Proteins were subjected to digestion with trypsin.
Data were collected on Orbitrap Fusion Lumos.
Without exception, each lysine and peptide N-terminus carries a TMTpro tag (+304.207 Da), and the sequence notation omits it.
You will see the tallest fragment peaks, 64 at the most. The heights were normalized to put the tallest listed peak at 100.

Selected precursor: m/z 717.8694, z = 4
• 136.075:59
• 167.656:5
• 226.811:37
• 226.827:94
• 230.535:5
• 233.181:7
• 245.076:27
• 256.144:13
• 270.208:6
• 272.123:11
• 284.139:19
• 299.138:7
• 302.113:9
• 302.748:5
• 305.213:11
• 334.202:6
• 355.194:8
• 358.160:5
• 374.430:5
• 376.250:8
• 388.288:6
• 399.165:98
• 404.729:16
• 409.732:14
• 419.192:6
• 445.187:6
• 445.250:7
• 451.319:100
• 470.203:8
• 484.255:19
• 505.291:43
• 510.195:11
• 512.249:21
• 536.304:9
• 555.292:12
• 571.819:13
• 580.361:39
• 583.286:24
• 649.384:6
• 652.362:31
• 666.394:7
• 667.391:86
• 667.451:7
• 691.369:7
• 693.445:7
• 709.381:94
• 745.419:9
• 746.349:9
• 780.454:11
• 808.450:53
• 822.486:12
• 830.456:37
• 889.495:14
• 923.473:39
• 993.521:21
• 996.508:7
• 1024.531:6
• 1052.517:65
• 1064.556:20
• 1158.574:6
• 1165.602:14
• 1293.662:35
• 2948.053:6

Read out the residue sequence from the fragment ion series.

A neutral mass of 2867.448 Da follows from the precursor at m/z 717.8694 with charge 4+.

Reading the y ions from the C-terminus, with water plus a proton (19.018) as the start:
y1 451.319: +432.301 = K(+304.21)
y2 580.361: +129.042 = E
y3 667.391: +87.030 = S
y4 830.456: +163.065 = Y
y5 993.521: +163.065 = Y
y6 1064.556: +71.035 = A
Final y -> MH+: 1803.90 = a gap, not read here

Beginning at a proton (1.007), read the b ions from the N-terminus:
b1 376.250: +375.243 = A with the terminal +304.21
b2 505.291: +129.041 = E
b3 652.362: +147.071 = F
b4 709.381: +57.019 = G
b5 808.450: +99.069 = V
b6 923.473: +115.023 = D
b7 1052.517: +129.044 = E
b8 1165.602: +113.085 = L/I
b9 1293.662: +128.060 = Q

From b 1293.662, y 1064.556 and the neutral mass: 511.25 = a gap, not read here

That gives AEFGVDELQ[511.25]AYYSEK; these steps do not settle the rest. L stands for leucine or isoleucine, which have the same mass.

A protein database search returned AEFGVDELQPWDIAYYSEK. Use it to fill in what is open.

511.25 Da is PWDI, whose residues add up to 511.243.
Whole peptide: calculated 2867.451 Da, measured 2867.448.

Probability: 99%
Assignments: 136.075 [imm(Y)], 245.076 [int. DE], 256.144 [int. PW-CO], 272.123 [int. GVD], 284.139 [int. PW], 302.113 [int. WD], 305.213 [cleaved tag], 334.202 [y3++], 358.160 [int. DEL], 376.250 [b1], 399.165 [int. PWD], 419.192 [int. FGVD], 451.319 [y1], 505.291 [b2], 512.249 [int. PWDI], 580.361 [y2], 583.286 [int. PWDIA], 649.384 [y3-H2O], 652.362 [b3], 667.391 [y3], 691.369 [b4-H2O], 709.381 [b4], 746.349 [int. PWDIAY], 780.454 [a5], 808.450 [b5], 830.456 [y4], 923.473 [b6], 993.521 [y5], 1052.517 [b7], 1064.556 [y6], 1165.602 [b8], 1293.662 [b9]